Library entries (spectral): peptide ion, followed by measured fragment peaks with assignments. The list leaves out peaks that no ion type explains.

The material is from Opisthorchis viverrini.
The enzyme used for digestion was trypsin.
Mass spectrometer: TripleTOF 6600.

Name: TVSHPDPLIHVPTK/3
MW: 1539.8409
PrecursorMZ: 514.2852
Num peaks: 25
129.100 8 y1-H2O+
173.128 13 a2+
201.122 7 b2+
248.163 3 y2+
345.216 7 y3+
367.681 3 b7++
407.209 4 b4-H2O+
425.228 8 b4+
444.285 3 y4+
447.584 5 y12+++
452.780 11 y8++
549.799 4 y10-H2O++
581.329 7 y5+
598.832 4 b11++
637.284 15 b6+
647.346 4 b12++
670.854 10 y12++
734.347 4 b7+
807.515 4 y7+
847.444 23 b8+
904.578 5 y8+
960.508 8 b9+
1116.640 10 y10+
1439.806 5 y13+
1540.851 100 prec+
Probability correct: 0.99